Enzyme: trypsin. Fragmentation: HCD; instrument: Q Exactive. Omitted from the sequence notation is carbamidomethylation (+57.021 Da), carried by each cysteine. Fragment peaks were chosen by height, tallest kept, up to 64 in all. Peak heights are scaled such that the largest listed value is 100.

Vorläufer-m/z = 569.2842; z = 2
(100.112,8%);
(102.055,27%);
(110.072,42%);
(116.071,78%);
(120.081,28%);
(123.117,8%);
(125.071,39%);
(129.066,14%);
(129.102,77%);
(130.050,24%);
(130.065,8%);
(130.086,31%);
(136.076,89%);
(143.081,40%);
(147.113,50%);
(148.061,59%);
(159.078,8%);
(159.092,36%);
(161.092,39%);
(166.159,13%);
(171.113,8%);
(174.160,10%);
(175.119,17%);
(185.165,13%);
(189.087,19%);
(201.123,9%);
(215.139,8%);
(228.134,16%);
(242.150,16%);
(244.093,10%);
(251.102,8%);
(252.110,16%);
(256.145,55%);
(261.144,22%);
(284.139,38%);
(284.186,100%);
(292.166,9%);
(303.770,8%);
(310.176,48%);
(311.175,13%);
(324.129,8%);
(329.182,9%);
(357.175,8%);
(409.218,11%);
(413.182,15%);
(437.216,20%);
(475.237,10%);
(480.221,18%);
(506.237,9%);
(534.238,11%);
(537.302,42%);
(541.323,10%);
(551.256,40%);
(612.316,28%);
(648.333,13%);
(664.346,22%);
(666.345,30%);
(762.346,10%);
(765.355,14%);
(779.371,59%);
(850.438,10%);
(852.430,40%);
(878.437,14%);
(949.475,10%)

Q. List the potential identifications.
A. STPWEGGLYK
Reliability: 99%
Not ruled out: nothing close

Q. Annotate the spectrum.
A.
102.055  imm(E)
129.102  y1-18
130.086  y1-17
136.076  imm(Y)
147.113  y1
159.092  imm(W)
161.092  a2
189.087  b2
228.134  int(GGL)
244.093  int(EGG)
292.166  y2-18
310.176  y2
357.175  int(EGGL)
413.182  int(PWE)
475.237  y8(2+)
537.302  y5
648.333  y6-18
666.345  y6
852.430  y7
949.475  y8

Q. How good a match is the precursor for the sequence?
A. m/z calculated: 569.2824. Resulting error: +3.2 ppm.

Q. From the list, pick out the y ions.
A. y1, y2, y5, y6, y7 and y8.

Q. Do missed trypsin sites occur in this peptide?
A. No site was missed.